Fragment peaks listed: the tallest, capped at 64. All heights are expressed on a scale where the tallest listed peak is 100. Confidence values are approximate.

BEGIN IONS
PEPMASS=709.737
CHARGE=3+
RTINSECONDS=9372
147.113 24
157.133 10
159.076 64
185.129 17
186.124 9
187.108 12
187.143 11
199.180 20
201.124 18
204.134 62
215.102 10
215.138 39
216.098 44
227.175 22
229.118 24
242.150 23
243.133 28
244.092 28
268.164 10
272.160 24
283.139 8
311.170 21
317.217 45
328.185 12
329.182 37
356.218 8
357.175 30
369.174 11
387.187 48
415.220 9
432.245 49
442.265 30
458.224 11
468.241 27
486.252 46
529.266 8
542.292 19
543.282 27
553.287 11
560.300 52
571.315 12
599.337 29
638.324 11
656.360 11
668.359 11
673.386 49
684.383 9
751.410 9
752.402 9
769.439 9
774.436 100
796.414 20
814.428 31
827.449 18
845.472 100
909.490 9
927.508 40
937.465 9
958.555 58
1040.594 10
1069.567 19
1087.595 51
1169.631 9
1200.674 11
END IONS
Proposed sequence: SALDVLSQILELATLQDIGK
ID confidence: confident, 99%
Modified residues: none | Formula: C94H163N23O32 | Calculated monoisotopic mass: 2126.1835 Da | Matched intensity: 92% | Protein match: Huntingtin (HTT, P42858) | Organism: Homo sapiens | Neutral mass: 2126.189 Da | Order not fixed by the main ion series: S1-A2, S7-Q8
Ion assignments: 147.11 y1+ | 204.13 y2+ | 317.22 y3+ | 432.25 y4+ | 560.30 y5+ | 673.39 y6+ | 774.44 y7+ | 845.47 y8+ | 958.56 y9+ | 1087.60 y10+ | 1200.67 y11+ | 159.08 b2+ | 272.16 b3+ | 387.19 b4+ | 486.25 b5+ | 599.34 b6+ | 814.43 b8+ | 927.51 b9+ | 1040.59 b10+ | 1169.63 b11+ | 186.12 y2-H2O+ | 187.11 y2-NH3+ | 415.22 y4-NH3+ | 542.29 y5-H2O+ | 543.28 y5-NH3+ | 656.36 y6-NH3+ | 827.45 y8-H2O+ | 369.17 b4-H2O+ | 468.24 b5-H2O+ | 668.36 b7-H2O+ | 796.41 b8-H2O+ | 909.49 b9-H2O+ | 157.13 int(AL-CO) | 185.13 int(AL) | 187.14 int(TL-CO) | 199.18 int(IL-CO) | 201.12 int(LS) | 215.10 int(DV) | 215.14 int(TL) | 216.10 int(SQ) | 227.18 int(IL) | 229.12 int(LD) | 242.15 int(QI) | 243.13 int(LE) | 244.09 int(QD) | 311.17 int(LSQ-H2O) | 328.19 int(LDV) | 329.18 int(LSQ) | 356.22 int(ILE) | 357.18 int(LQD) | 442.27 int(LSQI) | 458.22 int(TLQD)

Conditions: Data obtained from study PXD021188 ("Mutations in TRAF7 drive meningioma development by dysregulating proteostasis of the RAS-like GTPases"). Biological source: Homo sapiens. Experimental condition: material: primary meningeal cells; extract: tryptic digest, total proteome. Protease: trypsin. Recorded on Q Exactive HF.